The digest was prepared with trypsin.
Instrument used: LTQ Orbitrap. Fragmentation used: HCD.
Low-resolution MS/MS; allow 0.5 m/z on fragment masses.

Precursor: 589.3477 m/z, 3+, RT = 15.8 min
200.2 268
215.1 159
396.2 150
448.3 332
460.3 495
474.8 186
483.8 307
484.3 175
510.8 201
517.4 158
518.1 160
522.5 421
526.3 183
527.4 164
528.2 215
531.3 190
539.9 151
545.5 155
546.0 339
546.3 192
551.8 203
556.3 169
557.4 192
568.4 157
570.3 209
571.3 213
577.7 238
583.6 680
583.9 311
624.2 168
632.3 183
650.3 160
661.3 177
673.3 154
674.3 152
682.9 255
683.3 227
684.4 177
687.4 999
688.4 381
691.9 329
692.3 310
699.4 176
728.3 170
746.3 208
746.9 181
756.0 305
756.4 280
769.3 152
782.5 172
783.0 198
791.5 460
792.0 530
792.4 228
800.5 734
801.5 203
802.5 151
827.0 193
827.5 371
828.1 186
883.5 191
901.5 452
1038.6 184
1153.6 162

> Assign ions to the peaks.
y6 = 687.4, y7 = 800.5, precursor-H2O^3+ = 583.6, y14^2+ = 792.0, y4 = 460.3, y8 = 901.5, y6 isotope = 688.4, y12^2+ = 691.9, b9^2+ = 483.8, y13^2+ = 756.0, y10^2+ = 577.7, y14^3+ = 528.2, y5-NH3 = 571.3, y5-H2O = 570.3, y15^3+ = 551.8, y7 isotope = 801.5, y15^2+ = 827.0, b9-H2O^2+ = 474.8, y9 = 1038.6, y7-H2O or y14-H2O^2+ = 782.5, b7 = 728.3, y10 = 1153.6

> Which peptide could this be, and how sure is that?
1. IAAKTKDHTLVQTIAR (prob. 99%)

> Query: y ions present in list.
y4, y6, y7, y8, y9, y10, y12, y13, y14 and y15.

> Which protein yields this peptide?
Ribosomal RNA processing protein 1 homolog B (RRP1B, Q14684), residues 199 to 214.

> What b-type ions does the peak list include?
b7 and b9.